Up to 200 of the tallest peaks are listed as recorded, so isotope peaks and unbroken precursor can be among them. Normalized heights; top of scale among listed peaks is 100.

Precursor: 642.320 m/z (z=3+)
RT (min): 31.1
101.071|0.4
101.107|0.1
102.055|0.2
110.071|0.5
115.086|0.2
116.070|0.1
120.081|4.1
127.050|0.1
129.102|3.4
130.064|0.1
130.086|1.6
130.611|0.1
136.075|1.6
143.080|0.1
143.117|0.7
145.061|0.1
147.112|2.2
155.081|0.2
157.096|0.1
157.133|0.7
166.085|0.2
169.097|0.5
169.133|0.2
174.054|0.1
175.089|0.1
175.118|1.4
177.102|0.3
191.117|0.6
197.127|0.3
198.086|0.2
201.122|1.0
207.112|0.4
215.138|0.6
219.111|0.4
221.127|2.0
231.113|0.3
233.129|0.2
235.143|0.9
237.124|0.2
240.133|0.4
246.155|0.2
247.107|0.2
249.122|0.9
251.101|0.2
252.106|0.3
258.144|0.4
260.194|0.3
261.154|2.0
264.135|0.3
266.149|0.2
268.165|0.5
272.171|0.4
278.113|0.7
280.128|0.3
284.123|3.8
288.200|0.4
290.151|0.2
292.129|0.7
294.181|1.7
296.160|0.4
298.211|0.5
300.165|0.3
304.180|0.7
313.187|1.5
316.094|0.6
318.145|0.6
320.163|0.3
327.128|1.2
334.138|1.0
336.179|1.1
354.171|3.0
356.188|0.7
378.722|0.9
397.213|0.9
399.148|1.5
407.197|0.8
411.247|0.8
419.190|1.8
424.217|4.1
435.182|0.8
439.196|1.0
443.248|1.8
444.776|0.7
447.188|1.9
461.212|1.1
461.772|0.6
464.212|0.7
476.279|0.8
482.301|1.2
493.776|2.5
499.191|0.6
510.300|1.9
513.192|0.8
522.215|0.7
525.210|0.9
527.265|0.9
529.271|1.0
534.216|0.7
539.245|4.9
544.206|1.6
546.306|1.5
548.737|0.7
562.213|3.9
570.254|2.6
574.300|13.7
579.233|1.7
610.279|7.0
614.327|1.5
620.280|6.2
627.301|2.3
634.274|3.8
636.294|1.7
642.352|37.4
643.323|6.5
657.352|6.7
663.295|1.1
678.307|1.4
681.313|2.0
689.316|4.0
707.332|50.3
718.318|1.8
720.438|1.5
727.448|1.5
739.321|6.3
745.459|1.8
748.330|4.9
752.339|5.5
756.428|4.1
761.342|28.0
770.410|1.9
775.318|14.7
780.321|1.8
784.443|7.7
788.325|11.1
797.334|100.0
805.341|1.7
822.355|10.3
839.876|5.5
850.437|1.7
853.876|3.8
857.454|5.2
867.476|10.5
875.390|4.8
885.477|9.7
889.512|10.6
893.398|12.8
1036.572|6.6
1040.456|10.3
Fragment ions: 101.07 -> Imm-Q | 101.11 -> a(1) | 120.08 -> b(2)-H2O 2+ | 129.10 -> y(1)-H2O | 130.09 -> y(1)-NH3 | 136.08 -> Imm-Y | 147.11 -> y(1) | 231.11 -> b(4) 2+ | 240.13 -> b(2)-NH3 | 261.15 -> y(2) | 284.12 -> internal-ADP | 318.15 -> internal-GM[Oxidation]L | 334.14 -> internal-FAD | 336.18 -> b(6) 2+ | 354.17 -> y(6) 2+ | 399.15 -> internal-DPAD | 407.20 -> y(3)-NH3 | 424.22 -> y(3) | 435.18 -> internal-TFAD | 443.25 -> b(8) 2+ | 447.19 -> internal-PADY | 461.21 -> b(4) | 510.30 -> b(5)-CH4SO | 522.22 -> y(4)-NH3 | 539.25 -> y(4) | 546.31 -> a(5) | 574.30 -> b(5) | 610.28 -> y(5) | 689.32 -> y(6)-H2O | 707.33 -> y(6) | 720.44 -> b(7)-CH4SO | 784.44 -> b(7) | 805.34 -> y(7)-NH3 | 822.36 -> y(7) | 867.48 -> b(8)-H2O | 875.39 -> y(8)-H2O | 885.48 -> b(8) | 893.40 -> y(8) | 1040.46 -> y(9)
Sequences that fit:
- KQGM[Oxidation]LPLTFADPADYNK (confidence 99%)
Formula: C86H133N21O27S
Intensity explained: 36%
Backbone bonds with an ion: 13 of 16
Observed mass: 1923.938 Da
Stretches of unproven order: K1-M4

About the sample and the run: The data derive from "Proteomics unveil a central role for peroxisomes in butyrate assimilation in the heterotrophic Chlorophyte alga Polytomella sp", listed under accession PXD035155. Species of origin: Polytomella sp. SAG 198.80. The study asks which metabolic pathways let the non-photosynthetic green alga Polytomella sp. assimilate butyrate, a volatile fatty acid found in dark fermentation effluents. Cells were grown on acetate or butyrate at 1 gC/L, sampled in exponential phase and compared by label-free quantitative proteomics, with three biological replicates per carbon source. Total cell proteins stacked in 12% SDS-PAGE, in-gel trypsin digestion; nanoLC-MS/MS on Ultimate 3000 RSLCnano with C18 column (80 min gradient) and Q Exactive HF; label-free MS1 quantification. Sample conditions: strain: SAG 198.80; material: cells; medium: HBP medium with butyrate (1 gC/L); time: exponential growth phase. Proteins were cut into peptides with trypsin. Acquired on Q Exactive HF.